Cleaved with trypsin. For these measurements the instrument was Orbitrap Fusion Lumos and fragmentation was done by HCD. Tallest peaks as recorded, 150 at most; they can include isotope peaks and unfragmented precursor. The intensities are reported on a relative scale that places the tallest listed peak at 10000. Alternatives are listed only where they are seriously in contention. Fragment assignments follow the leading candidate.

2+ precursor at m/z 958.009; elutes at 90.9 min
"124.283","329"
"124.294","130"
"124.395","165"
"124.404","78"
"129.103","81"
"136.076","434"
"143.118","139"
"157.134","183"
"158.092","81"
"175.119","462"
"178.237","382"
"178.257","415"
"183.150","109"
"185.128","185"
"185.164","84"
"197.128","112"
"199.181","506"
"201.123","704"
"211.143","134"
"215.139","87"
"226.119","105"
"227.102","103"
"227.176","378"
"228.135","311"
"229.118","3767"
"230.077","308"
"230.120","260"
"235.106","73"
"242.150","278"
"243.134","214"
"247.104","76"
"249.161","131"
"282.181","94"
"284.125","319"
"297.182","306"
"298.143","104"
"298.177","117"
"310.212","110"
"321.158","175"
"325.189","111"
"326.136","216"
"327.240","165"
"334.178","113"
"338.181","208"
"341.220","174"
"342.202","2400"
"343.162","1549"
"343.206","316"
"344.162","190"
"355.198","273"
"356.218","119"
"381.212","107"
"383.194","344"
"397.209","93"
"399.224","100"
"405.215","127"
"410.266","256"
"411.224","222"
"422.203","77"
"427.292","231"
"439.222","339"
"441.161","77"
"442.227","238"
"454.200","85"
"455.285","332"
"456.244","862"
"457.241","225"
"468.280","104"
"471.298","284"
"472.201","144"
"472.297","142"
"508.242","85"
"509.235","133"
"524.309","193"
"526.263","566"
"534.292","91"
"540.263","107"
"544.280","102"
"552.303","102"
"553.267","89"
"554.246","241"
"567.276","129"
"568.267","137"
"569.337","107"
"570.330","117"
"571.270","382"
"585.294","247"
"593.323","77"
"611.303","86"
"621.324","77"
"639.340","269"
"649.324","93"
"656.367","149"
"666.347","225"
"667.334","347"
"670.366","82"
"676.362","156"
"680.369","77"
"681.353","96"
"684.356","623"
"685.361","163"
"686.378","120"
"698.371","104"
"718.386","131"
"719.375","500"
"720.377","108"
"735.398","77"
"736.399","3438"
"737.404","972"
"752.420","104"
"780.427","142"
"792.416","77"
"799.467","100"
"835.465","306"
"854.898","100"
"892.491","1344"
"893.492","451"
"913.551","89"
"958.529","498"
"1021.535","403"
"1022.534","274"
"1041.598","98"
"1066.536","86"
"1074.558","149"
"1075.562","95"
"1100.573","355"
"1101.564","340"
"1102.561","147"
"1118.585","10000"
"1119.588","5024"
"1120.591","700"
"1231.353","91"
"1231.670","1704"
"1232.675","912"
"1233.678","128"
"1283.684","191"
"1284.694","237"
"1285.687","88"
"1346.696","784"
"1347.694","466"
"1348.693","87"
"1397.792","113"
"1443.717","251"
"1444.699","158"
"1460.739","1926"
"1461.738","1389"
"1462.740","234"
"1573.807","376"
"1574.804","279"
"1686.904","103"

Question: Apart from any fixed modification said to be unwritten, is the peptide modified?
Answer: Nope.

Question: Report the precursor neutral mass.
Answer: 1914.003 Da = 2 × (m/z − 1.00728).

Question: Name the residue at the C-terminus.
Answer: That is arginine (R).

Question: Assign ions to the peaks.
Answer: 136.076 is Y immonium, 158.092 is y1-17, 175.119 is y1, 183.150 is internal LP-28, 197.128 is internal VP, 199.181 is internal LI-28, 201.123 is a2, 211.143 is internal LP, 215.139 is internal EL-28, 227.102 is internal PE, 227.176 is internal LI, 228.135 is internal IN, 229.118 is b2, 230.077 is internal ND, 230.120 is b2 iso1, 243.134 is internal EL, 284.125 is internal PEG, 298.177 is internal PIS, 310.212 is internal VPI, 321.158 is y2-17, 338.181 is y2, 341.220 is internal LIN, 342.202 is b3, 343.162 is internal IND, 343.206 is b3 iso1, 344.162 is internal IND iso1, 356.218 is internal ELI, 383.194 is internal PEGV, 397.209 is internal LPEG, 399.224 is internal PIST, 422.203 is y3-17, 427.292 is a4, 455.285 is b4, 456.244 is internal LIND, 509.235 is y4-17, 526.263 is y4, 552.303 is b5-17, 639.340 is y5, 666.347 is b6-18, 667.334 is b6-17, 684.356 is b6, 685.361 is b6 iso1, 718.386 is y6-18, 719.375 is y6-17, 720.377 is y6-17 iso1, 736.399 is y6, 737.404 is y6 iso1, 835.465 is y7, 892.491 is y8, 893.492 is y8 iso1, 1021.535 is y9, 1022.534 is y9 iso1, 1100.573 is y10-18, 1118.585 is y10, 1119.588 is y10 iso1, 1120.591 is y10 iso2, 1231.670 is y11, 1232.675 is y11 iso1, 1233.678 is y11 iso2, 1346.696 is y12, 1347.694 is y12 iso1, 1348.693 is y12 iso2, 1443.717 is y13-17, 1460.739 is y13, 1461.738 is y13 iso1, 1462.740 is y13 iso2, 1573.807 is y14, 1574.804 is y14 iso1, 1686.904 is y15

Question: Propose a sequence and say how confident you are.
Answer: VELINDLPEGVPISTYR
Confidence: firm
Alternative assignments: none

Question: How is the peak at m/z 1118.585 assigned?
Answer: The peak at m/z 1118.585 comes from y10, that is, the last 10 residues (PEGVPISTYR), charge 1+.